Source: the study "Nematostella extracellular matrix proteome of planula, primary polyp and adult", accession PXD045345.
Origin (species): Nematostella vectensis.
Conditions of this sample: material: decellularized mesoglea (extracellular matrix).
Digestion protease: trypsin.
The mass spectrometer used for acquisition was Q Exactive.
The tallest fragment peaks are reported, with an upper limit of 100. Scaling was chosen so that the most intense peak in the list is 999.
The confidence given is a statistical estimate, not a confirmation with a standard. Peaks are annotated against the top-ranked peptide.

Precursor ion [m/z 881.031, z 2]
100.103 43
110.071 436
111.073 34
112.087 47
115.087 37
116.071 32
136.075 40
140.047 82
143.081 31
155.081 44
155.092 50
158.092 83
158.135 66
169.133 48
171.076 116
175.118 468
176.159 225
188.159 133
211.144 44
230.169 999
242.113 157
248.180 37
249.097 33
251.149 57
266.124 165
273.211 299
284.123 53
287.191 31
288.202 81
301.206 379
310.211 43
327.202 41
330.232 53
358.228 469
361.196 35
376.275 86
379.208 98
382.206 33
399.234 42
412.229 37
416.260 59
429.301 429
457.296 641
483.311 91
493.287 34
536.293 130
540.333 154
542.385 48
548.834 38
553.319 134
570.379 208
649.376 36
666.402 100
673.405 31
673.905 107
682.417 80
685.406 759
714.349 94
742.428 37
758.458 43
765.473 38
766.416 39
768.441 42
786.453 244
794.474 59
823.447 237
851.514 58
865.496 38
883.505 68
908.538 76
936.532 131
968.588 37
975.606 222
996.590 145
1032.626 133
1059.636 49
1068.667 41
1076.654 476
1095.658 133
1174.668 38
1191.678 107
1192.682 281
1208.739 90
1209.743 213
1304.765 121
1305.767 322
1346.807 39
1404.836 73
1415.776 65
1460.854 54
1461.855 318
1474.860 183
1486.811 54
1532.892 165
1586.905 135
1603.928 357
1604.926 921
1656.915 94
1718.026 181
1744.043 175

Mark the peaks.
| m/z | ion |
|---|---|
| 175.118 | y1 |
| 288.202 | y2 |
| 416.260 | y3 |
| 553.319 | y4 |
| 666.402 | y5 |
| 765.473 | y6 |
| 975.606 | y8 |
| 1076.654 | y9 |
| 1191.678 | y10 |
| 1304.765 | y11 |
| 1460.854 | y13 |
| 301.206 | b1 |
| 358.228 | b2 |
| 457.296 | b3 |
| 570.379 | b4 |
| 685.406 | b5 |
| 786.453 | b6 |
| 883.505 | b7 |
| 996.590 | b8 |
| 1095.658 | b9 |
| 1208.739 | b10 |
| 673.405 | b11^2 |
| 158.092 | y1-NH3 |
| 399.234 | y3-NH3 |
| 536.293 | y4-NH3 |
| 649.376 | y5-NH3 |
| 1059.636 | y9-NH3 |
| 768.441 | b6-H2O |
| 865.496 | b7-H2O |
| 273.211 | a1 |
| 330.232 | a2 |
| 429.301 | a3 |
| 542.385 | a4 |
| 758.458 | a6 |
| 968.588 | a8 |
| 211.144 | int. PL |
| 251.149 | int. IH |
| 266.124 | int. HQ |
| 310.211 | int. PLV |
| 379.208 | int. IHQ |
| 110.071 | Imm-H |
| 112.087 | Imm-R-NH3 |
| 230.169 | cleaved tag |
| 111.073 | Imm-H iso1 |

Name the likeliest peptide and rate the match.
[TMT6plex]-AGVIDTPLVIHQLR [99%]